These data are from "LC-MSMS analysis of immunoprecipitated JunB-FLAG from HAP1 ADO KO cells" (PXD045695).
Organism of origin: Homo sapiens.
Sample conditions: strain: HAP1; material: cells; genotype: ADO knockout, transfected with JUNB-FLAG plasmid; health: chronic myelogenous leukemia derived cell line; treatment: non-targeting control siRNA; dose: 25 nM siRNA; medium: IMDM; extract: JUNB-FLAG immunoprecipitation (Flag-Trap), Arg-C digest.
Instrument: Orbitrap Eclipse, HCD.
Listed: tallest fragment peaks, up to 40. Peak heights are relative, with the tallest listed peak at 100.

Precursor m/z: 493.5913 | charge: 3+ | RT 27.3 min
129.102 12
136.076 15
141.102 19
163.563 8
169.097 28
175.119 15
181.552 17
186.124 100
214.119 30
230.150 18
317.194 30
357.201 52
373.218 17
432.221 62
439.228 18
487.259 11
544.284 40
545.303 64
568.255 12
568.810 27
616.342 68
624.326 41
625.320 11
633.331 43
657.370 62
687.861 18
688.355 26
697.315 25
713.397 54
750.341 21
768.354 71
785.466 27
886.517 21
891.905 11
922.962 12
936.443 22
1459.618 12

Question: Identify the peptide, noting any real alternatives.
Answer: NVESYTKLGNPTR, 0.99

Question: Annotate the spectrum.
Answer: Y immonium at 136.076 | y1 at 175.119 | a2 at 186.124 | b2 at 214.119 | y3 at 373.218 | y4 at 487.259 | y5 at 544.284 | y10++ at 568.810 | y11-H2O++ at 624.326 | y11++ at 633.331 | y6 at 657.370 | y7 at 785.466 | y8 at 886.517
Probably co-isolated: SLHTEEAPALDAAR/3 at m/z 494.25, with y3 at 317.194 | y4 at 432.221 | b4 at 439.228 | y5 at 545.303 | y6 at 616.342 | b6 at 697.315 | y7 at 713.397 | b7 at 768.354 | b9 at 936.443